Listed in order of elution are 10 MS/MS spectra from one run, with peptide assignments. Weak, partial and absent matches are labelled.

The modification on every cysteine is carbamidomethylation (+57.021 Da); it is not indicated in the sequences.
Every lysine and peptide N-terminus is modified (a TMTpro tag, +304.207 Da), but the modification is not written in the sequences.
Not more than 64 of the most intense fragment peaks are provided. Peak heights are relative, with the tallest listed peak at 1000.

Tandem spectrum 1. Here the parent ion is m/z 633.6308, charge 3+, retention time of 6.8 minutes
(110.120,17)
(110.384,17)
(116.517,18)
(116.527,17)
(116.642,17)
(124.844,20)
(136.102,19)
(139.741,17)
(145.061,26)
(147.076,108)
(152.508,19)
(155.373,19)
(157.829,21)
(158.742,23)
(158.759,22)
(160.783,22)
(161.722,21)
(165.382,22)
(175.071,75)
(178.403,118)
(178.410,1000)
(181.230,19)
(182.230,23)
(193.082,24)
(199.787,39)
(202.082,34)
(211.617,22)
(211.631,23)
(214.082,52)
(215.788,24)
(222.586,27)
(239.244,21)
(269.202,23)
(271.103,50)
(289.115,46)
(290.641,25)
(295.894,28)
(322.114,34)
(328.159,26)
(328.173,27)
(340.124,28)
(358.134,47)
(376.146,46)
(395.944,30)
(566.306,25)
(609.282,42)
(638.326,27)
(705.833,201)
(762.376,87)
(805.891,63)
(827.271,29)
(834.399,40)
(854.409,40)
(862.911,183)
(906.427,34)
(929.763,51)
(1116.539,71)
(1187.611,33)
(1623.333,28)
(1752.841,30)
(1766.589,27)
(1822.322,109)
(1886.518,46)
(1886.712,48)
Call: unassigned

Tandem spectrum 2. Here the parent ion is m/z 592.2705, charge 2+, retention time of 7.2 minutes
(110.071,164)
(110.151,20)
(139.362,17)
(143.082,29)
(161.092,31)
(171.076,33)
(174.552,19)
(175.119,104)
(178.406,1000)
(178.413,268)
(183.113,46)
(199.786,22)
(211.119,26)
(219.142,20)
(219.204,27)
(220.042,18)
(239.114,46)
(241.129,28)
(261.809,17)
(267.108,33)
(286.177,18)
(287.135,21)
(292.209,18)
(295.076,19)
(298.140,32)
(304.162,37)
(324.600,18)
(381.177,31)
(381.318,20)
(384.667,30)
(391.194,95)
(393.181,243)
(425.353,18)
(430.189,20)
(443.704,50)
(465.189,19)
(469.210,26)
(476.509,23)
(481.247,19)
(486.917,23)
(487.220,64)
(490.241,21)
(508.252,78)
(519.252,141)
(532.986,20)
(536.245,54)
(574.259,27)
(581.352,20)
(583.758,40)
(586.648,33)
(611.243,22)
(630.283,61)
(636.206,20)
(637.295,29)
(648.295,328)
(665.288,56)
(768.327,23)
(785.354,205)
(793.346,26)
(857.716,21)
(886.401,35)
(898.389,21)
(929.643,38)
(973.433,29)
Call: unidentified

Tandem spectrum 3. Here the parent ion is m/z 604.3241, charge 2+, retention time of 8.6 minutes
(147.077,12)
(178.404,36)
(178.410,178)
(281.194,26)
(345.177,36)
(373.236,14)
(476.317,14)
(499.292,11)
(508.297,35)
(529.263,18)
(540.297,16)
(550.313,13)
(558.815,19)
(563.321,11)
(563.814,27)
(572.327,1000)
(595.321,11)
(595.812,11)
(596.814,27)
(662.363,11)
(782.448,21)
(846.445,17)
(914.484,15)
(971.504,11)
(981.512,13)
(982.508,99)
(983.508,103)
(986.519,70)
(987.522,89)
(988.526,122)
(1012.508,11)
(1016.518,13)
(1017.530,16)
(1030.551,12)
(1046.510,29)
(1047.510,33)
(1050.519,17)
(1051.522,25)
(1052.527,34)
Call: AM(+15.99)RPSPTQ (confidence 50%)
Ions assigned:
- 572.327: prec-CH4SO²⁺
- 345.177: y3
- 529.263: y5
- 846.445: b5-NH3
- 147.077: y1
- 595.321: prec-H2O²⁺
- 595.812: prec-NH3²⁺
- 662.363: b3-NH3

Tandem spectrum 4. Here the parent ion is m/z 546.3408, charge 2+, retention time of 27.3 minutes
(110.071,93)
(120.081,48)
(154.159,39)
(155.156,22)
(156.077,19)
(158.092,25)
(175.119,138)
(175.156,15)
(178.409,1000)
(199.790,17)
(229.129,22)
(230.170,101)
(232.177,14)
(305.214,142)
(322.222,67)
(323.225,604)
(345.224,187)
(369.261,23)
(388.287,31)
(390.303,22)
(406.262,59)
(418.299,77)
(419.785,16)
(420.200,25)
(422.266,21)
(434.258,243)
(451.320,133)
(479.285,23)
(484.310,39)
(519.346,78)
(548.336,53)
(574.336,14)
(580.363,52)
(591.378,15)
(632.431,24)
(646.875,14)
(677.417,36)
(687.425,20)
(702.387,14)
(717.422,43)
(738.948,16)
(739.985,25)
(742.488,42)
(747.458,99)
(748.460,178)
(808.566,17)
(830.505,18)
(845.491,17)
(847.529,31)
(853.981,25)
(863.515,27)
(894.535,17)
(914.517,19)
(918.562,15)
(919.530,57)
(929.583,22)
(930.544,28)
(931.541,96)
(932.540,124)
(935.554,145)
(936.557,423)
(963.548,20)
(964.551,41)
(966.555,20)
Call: no reliable match

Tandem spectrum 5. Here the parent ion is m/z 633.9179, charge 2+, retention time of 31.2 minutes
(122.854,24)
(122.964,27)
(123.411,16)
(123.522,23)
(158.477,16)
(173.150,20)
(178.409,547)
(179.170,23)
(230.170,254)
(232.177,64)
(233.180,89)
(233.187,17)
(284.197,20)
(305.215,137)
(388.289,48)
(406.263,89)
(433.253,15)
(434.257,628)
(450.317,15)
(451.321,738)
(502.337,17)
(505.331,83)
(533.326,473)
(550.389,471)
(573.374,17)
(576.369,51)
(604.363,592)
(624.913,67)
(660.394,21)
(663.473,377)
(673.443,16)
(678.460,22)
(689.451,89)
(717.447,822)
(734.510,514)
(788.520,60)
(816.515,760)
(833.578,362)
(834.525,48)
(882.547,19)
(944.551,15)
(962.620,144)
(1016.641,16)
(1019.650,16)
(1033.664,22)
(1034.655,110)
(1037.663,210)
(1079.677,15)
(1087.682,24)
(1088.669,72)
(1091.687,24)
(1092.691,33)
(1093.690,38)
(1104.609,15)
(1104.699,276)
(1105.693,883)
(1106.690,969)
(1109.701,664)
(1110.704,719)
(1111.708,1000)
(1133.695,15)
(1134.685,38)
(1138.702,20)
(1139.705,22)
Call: no reliable match

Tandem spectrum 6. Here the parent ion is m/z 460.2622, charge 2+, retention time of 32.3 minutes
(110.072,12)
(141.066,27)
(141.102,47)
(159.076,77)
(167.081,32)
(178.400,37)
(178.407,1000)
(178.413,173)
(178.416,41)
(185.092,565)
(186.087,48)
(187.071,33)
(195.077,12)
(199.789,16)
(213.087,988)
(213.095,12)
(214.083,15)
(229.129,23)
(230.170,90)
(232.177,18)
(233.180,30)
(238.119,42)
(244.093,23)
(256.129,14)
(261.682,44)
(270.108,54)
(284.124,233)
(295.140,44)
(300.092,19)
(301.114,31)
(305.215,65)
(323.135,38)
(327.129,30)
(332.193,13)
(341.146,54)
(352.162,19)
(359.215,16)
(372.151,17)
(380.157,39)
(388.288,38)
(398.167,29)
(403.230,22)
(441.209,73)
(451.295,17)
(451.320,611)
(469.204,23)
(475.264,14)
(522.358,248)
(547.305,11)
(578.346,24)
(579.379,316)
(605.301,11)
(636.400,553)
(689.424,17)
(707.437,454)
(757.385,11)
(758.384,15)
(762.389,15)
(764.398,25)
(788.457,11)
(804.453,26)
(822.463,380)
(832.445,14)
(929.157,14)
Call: not identified

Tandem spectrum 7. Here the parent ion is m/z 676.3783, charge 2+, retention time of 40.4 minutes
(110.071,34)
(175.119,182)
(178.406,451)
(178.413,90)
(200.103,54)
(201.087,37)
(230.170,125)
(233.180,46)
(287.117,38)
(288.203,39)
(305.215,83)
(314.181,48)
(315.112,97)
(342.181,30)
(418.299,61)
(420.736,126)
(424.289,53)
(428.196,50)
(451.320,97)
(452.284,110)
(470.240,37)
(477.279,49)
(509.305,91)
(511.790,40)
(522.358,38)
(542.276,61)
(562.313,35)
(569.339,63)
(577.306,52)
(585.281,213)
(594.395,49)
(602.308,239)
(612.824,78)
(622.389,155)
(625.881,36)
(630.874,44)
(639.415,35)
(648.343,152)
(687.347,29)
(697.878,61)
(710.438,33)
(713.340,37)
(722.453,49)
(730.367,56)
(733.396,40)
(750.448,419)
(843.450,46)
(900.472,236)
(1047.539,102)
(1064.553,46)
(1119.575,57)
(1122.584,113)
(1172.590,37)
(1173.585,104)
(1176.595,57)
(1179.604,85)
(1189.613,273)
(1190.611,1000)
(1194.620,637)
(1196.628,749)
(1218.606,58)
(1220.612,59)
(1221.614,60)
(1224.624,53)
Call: unidentified

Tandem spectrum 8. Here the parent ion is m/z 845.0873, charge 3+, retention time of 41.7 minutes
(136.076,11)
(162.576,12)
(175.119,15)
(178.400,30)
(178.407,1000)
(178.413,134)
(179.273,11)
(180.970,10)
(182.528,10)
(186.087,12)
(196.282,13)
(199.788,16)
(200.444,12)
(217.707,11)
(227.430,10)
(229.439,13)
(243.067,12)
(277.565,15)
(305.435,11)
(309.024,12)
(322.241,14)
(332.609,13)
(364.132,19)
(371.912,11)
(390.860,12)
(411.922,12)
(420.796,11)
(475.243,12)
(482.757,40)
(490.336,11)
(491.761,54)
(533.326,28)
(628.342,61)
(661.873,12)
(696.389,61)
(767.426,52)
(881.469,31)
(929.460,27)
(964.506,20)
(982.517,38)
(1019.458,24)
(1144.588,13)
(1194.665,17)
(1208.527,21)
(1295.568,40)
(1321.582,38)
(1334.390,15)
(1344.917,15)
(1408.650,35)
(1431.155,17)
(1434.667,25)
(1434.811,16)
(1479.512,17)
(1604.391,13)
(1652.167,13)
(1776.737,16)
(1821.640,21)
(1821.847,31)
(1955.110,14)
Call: none found

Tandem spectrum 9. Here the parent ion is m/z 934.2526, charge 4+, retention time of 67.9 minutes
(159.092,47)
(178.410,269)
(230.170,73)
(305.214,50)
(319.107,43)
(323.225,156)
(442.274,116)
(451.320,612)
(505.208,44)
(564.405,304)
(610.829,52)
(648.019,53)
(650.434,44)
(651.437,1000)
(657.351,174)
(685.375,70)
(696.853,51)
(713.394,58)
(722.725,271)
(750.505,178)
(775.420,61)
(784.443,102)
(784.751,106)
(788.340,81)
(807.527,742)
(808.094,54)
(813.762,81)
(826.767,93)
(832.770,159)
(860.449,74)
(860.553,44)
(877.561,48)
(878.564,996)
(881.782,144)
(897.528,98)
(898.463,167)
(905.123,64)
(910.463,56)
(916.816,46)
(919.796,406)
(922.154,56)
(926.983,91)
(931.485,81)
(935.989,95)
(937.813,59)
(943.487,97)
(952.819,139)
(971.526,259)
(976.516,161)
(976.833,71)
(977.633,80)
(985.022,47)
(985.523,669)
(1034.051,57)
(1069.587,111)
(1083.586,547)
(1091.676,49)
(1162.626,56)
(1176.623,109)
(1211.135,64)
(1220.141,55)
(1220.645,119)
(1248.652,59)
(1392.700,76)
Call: no confident match

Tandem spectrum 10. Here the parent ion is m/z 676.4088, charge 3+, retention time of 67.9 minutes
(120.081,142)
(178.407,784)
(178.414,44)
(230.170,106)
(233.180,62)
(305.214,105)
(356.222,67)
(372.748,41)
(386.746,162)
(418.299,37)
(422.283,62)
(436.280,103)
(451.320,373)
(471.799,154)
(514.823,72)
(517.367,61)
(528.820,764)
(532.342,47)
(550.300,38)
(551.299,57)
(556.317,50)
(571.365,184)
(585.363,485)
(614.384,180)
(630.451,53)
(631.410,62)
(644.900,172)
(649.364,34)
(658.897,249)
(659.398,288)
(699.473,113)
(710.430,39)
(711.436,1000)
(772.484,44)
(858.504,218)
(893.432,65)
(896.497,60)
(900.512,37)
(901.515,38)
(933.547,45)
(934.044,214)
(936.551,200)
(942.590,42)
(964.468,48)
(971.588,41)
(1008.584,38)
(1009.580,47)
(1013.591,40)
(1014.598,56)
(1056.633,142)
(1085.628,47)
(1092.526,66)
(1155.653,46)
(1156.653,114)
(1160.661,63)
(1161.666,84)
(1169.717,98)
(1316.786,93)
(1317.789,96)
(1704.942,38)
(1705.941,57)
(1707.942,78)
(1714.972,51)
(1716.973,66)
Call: IHAEEKPYK (confidence 40%)
Ions assigned:
- 711.436: y3
- 451.320: y1
- 659.398: b6²⁺ iso1
- 658.897: b6²⁺
- 614.384: y2
- 305.214: tag ion
- 1317.789: b6 iso1
- 1316.786: b6
- 356.222: y3²⁺
- 418.299: b1

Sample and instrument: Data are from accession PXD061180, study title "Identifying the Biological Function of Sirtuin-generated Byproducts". Organism of origin: Homo sapiens. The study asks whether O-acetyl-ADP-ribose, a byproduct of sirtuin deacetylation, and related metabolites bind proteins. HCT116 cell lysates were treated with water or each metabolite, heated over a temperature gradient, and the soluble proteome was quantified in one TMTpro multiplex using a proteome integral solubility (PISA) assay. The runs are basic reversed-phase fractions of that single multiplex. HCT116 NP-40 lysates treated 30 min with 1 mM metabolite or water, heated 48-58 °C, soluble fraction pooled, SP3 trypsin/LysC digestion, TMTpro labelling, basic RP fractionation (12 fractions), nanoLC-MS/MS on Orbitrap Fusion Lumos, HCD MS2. Conditions of this sample: strain: HCT116; material: cell lysate; extract: soluble fraction after 48-58 °C heat gradient; multiplexed treatments: water control, O-acetyl-ADP-ribose, ADP-ribose, nicotinamide, NAD, AMP (1 mM each). Proteolysis was carried out with trypsin. Acquisition: HCD on Orbitrap Fusion Lumos.